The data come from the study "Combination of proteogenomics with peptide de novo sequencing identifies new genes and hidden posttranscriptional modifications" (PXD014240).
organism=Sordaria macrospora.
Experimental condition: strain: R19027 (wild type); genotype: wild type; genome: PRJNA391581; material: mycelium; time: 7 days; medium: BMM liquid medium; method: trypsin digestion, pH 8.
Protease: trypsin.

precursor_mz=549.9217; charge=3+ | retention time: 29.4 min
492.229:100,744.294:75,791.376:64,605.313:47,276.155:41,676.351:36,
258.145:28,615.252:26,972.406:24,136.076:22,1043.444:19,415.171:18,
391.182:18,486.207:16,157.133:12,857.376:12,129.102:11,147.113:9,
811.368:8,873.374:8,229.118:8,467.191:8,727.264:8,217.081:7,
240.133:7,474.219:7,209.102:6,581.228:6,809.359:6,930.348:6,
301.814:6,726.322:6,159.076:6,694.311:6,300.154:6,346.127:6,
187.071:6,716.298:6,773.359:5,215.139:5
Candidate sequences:
- YNHAEELDAITDEK (prob. 99%)
Monoisotopic mass: 1646.7424 Da
Precursor error: +0.5 ppm
Matched intensity: 90%
Backbone bonds with an ion: 11 of 13
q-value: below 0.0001
Species: Sordaria macrospora
Neutral mass: 1646.743 Da
Peak assignments: y1 (147.113), y2 (276.155), y3 (391.182), y4 (492.229), y5 (605.313), y6 (676.351), y7 (791.376), b3 (415.171), b4 (486.207), b5 (615.252), b6 (744.294), b7 (857.376), b8 (972.406), b9 (1043.444), y1-H2O (129.102), y2-H2O (258.145), y4-H2O (474.219), y7-H2O (773.359), b6-NH3 (727.264), a6 (716.298), internal-DA-CO (159.076), internal-DA (187.071), internal-HA (209.102), internal-IT (215.139), internal-TD (217.081), internal-LD (229.118), internal-LDA (300.154), internal-TDE (346.127), internal-HAEE (467.191), Imm-Y (136.076)